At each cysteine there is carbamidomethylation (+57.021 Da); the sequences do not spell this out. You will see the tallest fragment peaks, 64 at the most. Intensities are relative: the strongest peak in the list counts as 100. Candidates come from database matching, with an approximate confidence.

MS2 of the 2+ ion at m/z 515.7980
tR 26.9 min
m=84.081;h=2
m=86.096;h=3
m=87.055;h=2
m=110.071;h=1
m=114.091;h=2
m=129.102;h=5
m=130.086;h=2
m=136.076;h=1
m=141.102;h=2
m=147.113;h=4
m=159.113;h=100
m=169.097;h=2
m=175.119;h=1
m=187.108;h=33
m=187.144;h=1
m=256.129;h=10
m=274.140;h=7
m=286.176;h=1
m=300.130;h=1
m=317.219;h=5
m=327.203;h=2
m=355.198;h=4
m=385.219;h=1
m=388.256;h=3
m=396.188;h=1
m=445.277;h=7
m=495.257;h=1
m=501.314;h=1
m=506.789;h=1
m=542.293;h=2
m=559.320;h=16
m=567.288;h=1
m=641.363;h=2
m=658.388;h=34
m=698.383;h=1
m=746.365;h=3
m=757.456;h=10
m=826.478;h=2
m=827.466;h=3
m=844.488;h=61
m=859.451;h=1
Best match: SVSVVNGAGLK
Probability: 0.99
Molecular formula: C44H79N13O15
Calculated monoisotopic mass: 1029.5819 Da
Precursor mass error: -0.4 ppm
Explained intensity: 94%
Bonds covered: 8 of 10
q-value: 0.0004
Residues the ladder does not order: S1-V2, G9-L10
Assigned peaks: imm K-NH3 (84.08); imm L/I (86.10); imm N (87.06); y1-H2O (129.10); y1-NH3 (130.09); y1 (147.11); a2 (159.11); b2-H2O (169.10); b2 (187.11); b3-H2O (256.13); b3 (274.14); int. VSV (286.18); int. NGAG (300.13); y3 (317.22); b4-H2O (355.20); y4 (388.26); y5 (445.28); precursor-H2O++ (506.79); y6-NH3 (542.29); y6 (559.32); y7-NH3 (641.36); y7 (658.39); y8 (757.46); y9-H2O (826.48); y9-NH3 (827.47); y9 (844.49)

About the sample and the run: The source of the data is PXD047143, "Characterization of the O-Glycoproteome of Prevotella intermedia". The biological material was derived from Prevotella intermedia ATCC 25611 = DSM 20706. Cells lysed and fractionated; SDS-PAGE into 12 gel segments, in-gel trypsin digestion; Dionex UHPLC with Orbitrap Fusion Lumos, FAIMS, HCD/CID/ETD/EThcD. Recorded for this sample: strain: ATCC 25611. The proteins were cleaved with trypsin. Spectrometer: Orbitrap Fusion Lumos.